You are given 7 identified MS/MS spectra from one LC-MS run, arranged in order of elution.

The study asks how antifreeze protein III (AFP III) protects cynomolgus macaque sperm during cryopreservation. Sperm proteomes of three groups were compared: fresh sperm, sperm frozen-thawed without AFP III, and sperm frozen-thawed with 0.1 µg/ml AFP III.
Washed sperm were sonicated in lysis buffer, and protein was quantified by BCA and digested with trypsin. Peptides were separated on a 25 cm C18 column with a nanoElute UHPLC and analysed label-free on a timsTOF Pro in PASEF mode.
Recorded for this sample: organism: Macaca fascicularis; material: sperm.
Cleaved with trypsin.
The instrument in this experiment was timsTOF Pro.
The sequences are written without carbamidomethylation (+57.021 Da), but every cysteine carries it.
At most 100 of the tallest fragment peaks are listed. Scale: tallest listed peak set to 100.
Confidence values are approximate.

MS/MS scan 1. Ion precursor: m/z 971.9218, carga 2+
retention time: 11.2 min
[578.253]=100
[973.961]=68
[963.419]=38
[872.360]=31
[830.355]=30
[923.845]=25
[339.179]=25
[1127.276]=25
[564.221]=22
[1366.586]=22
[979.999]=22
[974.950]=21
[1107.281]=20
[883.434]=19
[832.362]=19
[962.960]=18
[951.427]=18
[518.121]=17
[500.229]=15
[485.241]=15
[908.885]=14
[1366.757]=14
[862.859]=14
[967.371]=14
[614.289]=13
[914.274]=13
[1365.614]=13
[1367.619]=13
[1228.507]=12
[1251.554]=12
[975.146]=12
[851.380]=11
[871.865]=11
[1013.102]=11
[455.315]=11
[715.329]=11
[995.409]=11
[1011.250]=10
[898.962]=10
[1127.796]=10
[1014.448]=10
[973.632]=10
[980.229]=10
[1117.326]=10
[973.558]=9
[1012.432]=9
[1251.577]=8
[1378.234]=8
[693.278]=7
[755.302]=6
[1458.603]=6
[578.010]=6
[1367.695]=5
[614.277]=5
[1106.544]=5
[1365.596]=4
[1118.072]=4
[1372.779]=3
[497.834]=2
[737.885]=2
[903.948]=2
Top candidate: TVHFETDTYRDPSCSK, 0.99
Modified residues: only the fixed ones | Precursor mass error: -12.2 ppm
Fragment annotation: 578.253 y5 | 963.419 precursor-NH3 2+ | 830.355 b7 | 832.362 y7-NH3 | 485.241 b4 | 862.859 y14-H2O 2+ | 614.289 b5 | 1365.614 b11 | 1228.507 y10 | 871.865 y14 2+ | 715.329 b6 | 995.409 y8-NH3 | 1012.432 y8 | 693.278 y6 | 1458.603 y12

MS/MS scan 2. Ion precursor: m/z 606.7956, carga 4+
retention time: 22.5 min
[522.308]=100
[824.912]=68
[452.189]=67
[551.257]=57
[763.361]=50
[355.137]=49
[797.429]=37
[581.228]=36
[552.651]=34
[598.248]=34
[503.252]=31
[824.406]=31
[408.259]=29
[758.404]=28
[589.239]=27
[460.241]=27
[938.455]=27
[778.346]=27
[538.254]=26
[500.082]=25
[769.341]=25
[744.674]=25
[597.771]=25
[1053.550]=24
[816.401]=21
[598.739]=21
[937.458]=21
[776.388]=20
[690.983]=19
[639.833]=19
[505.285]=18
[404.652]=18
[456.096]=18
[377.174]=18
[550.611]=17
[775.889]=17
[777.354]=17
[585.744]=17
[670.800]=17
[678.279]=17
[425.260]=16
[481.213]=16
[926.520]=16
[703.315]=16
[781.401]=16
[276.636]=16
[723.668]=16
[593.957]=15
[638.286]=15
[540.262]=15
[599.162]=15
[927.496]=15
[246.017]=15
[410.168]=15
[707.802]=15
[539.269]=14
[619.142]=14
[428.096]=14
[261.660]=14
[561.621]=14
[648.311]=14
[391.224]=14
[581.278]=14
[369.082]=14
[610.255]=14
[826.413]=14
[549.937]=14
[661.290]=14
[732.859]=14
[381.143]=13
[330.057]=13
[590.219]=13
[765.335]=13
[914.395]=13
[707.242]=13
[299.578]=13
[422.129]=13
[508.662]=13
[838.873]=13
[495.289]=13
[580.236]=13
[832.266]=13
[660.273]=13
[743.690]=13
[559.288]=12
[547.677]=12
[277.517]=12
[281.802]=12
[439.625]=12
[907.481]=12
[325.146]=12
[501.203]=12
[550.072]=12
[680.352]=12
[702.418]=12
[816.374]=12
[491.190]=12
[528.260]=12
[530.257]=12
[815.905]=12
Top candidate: VPPPCPEPSSVSHQQFQPLHR, 0.90
Modified residues: only the fixed ones | Precursor mass error: -11.2 ppm
Fragment annotation: 522.308 y4 | 551.257 b5 | 797.429 y6 | 824.406 y14 2+ | 1053.550 y8 | 816.401 y14-NH3 2+ M+1 | 937.458 y16 2+ | 776.388 y13 2+ M+1 | 505.285 y4-NH3 | 775.889 y13 2+ | 777.354 b7 | 425.260 y3 | 261.660 y4 2+ | 648.311 b6 | 391.224 b4 | 549.937 y14 3+ | 680.352 y11-NH3 2+ | 815.905 y14-NH3 2+

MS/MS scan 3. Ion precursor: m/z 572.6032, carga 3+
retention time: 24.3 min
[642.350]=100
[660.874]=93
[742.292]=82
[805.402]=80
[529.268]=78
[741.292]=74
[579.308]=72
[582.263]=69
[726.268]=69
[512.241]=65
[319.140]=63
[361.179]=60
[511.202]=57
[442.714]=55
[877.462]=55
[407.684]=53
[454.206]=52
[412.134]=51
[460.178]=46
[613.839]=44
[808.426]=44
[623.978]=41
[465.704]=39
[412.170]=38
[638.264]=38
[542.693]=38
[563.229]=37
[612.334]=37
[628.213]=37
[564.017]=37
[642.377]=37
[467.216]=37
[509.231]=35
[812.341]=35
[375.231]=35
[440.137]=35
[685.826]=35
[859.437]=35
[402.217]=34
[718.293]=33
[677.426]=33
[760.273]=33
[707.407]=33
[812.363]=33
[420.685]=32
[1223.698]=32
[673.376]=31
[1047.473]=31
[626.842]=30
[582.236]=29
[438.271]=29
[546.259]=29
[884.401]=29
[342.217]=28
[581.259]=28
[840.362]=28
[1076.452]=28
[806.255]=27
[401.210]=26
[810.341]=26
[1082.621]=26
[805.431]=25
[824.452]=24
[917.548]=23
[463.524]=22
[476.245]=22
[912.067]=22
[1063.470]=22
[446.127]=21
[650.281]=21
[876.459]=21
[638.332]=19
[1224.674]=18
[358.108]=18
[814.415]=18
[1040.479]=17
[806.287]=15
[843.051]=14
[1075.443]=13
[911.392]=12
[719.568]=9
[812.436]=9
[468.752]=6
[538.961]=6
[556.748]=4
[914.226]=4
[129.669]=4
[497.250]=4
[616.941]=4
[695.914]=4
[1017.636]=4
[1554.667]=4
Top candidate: TDLHNCVAYIQEPR, 0.99
Modified residues: only the fixed ones | Precursor mass error: -12.8 ppm
Fragment annotation: 642.350 y5 | 805.402 y6 | 529.268 y4 | 741.292 b6 | 512.241 y4-NH3 | 412.170 b7-NH3 2+ | 467.216 b4 | 859.437 y7-NH3 | 812.363 a7 | 420.685 b7 2+ | 581.259 b5 | 840.362 b7 | 401.210 y3 | 876.459 y7 | 911.392 b8

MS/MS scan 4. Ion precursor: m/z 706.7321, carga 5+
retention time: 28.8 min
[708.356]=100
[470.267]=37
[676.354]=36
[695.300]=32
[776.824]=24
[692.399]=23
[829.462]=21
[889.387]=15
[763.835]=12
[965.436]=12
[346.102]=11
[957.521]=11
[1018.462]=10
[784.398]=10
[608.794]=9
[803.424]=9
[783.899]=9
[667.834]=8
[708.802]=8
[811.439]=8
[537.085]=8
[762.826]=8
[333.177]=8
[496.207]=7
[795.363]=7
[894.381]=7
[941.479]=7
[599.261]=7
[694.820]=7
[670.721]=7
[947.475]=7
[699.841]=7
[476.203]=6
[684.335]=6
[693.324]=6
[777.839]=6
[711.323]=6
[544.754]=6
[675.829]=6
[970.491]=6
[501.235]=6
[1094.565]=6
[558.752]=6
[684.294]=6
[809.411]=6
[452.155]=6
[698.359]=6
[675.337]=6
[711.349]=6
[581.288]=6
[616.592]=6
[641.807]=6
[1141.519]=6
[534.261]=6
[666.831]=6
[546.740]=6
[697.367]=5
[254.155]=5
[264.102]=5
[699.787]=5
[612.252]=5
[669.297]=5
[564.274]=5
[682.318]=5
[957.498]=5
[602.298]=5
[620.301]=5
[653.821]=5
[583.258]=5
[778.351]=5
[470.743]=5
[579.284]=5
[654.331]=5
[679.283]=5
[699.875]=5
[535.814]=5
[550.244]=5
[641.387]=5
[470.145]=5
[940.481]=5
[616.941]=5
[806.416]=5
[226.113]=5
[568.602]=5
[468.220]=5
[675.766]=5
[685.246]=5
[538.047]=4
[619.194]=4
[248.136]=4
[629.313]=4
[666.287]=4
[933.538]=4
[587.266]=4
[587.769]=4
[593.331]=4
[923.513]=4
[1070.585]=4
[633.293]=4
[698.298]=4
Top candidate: SEAAHPTTPHSASDYPQSVSLQSGPGHYAVPTPR, 0.90
Modified residues: none | Precursor mass error: -11.8 ppm
Fragment annotation: 470.267 y4 | 695.300 b14 2+ | 776.824 b15 2+ | 889.387 b17 2+ | 784.398 y15 2+ M+1 | 803.424 y7 | 783.899 y15 2+ | 333.177 y9 3+ | 496.207 b5 | 795.363 b8 | 1094.565 y10 | 558.752 b11 2+ | 684.294 b20 3+ | 675.337 y13-NH3 2+ | 470.743 y8 2+ | 940.481 y8

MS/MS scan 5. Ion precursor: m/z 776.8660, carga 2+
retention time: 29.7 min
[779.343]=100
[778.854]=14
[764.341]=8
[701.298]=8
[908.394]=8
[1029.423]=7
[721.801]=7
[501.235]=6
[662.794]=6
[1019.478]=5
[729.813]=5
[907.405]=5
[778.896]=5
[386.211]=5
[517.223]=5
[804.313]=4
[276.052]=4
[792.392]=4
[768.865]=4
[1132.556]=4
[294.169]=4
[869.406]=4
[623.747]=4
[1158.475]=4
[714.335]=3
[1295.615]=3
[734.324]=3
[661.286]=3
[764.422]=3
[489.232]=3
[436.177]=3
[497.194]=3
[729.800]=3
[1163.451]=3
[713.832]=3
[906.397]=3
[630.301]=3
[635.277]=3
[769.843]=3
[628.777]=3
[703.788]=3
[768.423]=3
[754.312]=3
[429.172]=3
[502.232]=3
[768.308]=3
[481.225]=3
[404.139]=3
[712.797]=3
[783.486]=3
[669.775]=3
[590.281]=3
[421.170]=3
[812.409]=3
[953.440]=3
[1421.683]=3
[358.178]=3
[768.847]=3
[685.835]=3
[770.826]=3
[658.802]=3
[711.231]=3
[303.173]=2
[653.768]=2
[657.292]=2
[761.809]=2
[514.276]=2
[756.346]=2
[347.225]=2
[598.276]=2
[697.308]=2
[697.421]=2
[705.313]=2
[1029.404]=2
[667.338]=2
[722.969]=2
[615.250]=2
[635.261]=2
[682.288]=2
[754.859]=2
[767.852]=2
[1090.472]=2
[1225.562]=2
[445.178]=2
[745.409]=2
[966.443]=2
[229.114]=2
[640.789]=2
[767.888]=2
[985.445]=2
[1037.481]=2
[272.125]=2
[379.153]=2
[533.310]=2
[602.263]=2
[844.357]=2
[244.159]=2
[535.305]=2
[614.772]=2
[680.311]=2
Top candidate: QEYLLQYNDPNR, 0.90
Modified residues: none | Precursor mass error: -9.2 ppm
Fragment annotation: 501.235 y4 | 1019.478 y8 | 386.211 y3 | 517.223 b4-NH3 | 1132.556 y9 | 1295.615 y10 | 906.397 y7 | 630.301 b5-NH3 | 404.139 b3-NH3 | 421.170 b3 | 767.852 precursor-H2O 2+

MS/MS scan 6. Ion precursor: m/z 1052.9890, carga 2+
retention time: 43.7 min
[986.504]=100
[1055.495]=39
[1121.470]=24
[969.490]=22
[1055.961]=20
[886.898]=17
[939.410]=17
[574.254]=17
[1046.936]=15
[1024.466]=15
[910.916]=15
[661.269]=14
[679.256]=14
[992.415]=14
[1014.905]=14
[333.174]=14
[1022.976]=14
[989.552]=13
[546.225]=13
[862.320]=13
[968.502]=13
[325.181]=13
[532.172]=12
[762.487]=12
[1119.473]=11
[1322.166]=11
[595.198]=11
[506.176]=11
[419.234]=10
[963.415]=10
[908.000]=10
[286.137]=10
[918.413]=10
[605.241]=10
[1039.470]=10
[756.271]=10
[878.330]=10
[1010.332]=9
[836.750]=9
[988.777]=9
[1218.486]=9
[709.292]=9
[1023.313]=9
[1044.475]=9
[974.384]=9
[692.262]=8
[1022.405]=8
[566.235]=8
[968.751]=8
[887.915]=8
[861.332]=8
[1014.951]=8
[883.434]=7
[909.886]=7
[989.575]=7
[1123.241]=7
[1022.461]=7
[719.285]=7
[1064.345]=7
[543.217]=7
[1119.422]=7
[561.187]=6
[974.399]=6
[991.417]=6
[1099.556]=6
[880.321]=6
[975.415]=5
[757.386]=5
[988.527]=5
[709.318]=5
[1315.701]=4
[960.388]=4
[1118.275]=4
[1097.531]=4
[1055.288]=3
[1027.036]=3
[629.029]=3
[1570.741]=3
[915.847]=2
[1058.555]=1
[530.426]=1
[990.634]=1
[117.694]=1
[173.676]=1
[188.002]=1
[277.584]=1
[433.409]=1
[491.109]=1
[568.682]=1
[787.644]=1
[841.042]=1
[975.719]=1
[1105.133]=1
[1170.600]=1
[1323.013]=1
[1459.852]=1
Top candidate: DAVMEMNSIQPPKETTTNV, 0.90
Modified residues: none | Precursor mass error: -8.6 ppm
Fragment annotation: 986.504 y9 | 969.490 y9-NH3 | 886.898 b16 2+ | 333.174 y3 | 546.225 b5 | 968.502 y9-H2O | 1119.473 b10 | 963.415 a9 | 286.137 b3 | 878.330 b8 | 1044.475 precursor-NH3 2+ | 974.399 b9-NH3 | 991.417 b9 | 1097.531 y10-NH3 | 1570.741 b14

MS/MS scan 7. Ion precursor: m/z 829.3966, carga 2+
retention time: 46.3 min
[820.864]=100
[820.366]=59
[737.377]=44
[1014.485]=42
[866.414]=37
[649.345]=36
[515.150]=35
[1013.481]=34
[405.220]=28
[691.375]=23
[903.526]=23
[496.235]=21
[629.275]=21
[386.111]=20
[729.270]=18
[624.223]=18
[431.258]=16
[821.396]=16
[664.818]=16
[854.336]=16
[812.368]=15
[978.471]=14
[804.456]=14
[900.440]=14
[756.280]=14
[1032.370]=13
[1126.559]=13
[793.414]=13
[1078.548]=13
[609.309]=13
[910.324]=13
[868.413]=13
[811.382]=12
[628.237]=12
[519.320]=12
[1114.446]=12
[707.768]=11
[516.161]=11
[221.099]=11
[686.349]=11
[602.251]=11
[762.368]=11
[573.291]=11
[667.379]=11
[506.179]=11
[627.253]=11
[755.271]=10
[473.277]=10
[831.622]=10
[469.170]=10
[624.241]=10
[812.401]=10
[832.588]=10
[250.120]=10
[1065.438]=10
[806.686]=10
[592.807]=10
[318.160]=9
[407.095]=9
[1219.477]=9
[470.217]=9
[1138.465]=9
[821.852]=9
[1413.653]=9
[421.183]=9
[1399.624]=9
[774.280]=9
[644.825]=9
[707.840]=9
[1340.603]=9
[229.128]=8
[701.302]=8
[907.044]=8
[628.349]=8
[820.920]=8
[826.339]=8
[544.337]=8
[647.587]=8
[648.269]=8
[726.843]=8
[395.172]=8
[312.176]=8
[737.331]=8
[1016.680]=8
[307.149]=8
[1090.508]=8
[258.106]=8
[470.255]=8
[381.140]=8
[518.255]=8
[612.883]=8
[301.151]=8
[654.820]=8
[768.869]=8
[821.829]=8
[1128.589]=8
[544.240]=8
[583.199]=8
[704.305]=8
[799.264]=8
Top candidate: [-17.0265]-QHSSSNMVIM[+15.9949]LIGNK, 0.90
Modified residues: cyclisation to pyroglutamate on the N-terminus and oxidation on M10 | Precursor mass error: -10.7 ppm
Fragment annotation: 691.375 y6 | 903.526 y8 | 431.258 y4 | 854.336 b8 | 804.456 y7 | 609.309 y11-H2O 2+ | 1114.446 b10 | 221.099 a2 | 755.271 b7 | 826.339 a8 | 544.337 y5 | 301.151 y3-NH3
Likely also present: QNCELFEQLGEYK (2+, m/z 829.37): 496.235 y4 | 737.377 y6 | 866.414 y7 | 1013.481 y8